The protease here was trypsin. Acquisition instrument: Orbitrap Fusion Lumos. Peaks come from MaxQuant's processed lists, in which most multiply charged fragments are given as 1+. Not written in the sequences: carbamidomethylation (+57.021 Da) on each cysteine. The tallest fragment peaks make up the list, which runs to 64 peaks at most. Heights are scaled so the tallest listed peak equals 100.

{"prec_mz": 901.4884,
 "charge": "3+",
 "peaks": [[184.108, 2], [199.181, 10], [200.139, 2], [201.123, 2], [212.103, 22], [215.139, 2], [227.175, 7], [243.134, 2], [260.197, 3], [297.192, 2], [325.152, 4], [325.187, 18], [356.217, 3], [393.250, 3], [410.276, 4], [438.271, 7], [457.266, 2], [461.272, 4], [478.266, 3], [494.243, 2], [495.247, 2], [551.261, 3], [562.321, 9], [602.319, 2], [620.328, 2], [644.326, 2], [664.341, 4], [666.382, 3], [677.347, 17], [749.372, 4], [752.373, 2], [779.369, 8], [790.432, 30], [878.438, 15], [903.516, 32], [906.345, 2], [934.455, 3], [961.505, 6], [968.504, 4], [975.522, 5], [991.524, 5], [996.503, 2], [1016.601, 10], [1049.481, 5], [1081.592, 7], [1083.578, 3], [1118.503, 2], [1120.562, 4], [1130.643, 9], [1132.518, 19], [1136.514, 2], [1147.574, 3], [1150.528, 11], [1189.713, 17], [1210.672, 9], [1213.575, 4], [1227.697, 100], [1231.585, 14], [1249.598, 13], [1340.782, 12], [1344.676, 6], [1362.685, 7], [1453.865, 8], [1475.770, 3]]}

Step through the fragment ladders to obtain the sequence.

Converting the precursor at m/z 901.4884 (3+) to neutral mass gives 2701.443 Da.

y ladder from the C-terminus, baseline water + proton = 19.018:
y2 260.197: +241.179 = a mass that would fit K + L/I
y4 461.272: +201.075 = a mass that would fit N + S
y5 562.321: +101.049 = T
y6 677.347: +115.026 = D
y7 790.432: +113.085 = L/I
y8 903.516: +113.084 = L/I
y9 1016.601: +113.085 = L/I
y10 1130.643: +114.042 = N
y11 1227.697: +97.054 = P
y12 1340.782: +113.085 = L/I
y13 1453.865: +113.083 = L/I
From: last y ion; to: whole peptide (MH+); difference: 1248.59 = an open gap

With a proton (1.007) as the starting point, the b ladder from the N-terminus reads:
b2 227.175: +226.168 = perhaps L/I + L/I
b3 356.217: +129.042 = E
b4 457.266: +101.049 = T
b5 620.328: +163.062 = Y
b6 749.372: +129.044 = E
b8 934.455: +185.083 = a mass that would fit A + N, or G + Q
b9 1049.481: +115.026 = D
b10 1150.528: +101.047 = T
b11 1249.598: +99.070 = V
b12 1362.685: +113.087 = L/I
b13 1475.770: +113.085 = L/I

Together the steps give [226.168 Da]ETYE[185.083 Da]DTVLLPNLLLDT[201.075 Da][241.179 Da], with each open stretch written as its mass. L stands for leucine or isoleucine, which have the same mass.

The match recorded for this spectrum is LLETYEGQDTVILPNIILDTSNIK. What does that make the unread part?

226.168 = LL (calculated 226.168)
185.083 = GQ (calculated 185.080)
201.075 = SN (calculated 201.075)
241.179 = IK (calculated 241.179)
Calculated mass 2701.443 Da; observed 2701.443 Da.

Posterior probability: 0.99
Peaks accounted for: [(184.108, "internal PN-28"), (199.181, "a2"), (201.123, "internal TV"), (212.103, "internal PN"), (215.139, "internal LE-28"), (227.175, "b2"), (243.134, "internal LE"), (260.197, "y2"), (325.187, "internal LPN"), (356.217, "b3"), (438.271, "internal ILPN"), (457.266, "b4"), (461.272, "y4"), (562.321, "y5"), (602.319, "b5-18"), (620.328, "b5"), (666.382, "internal PNIILD"), (677.347, "y6"), (749.372, "b6"), (790.432, "y7"), (903.516, "y8"), (934.455, "b8"), (1016.601, "y9"), (1049.481, "b9"), (1130.643, "y10"), (1132.518, "b10-18"), (1150.528, "b10"), (1210.672, "y11-17"), (1227.697, "y11"), (1231.585, "b11-18"), (1249.598, "b11"), (1340.782, "y12"), (1344.676, "b12-18"), (1362.685, "b12"), (1453.865, "y13"), (1475.770, "b13")]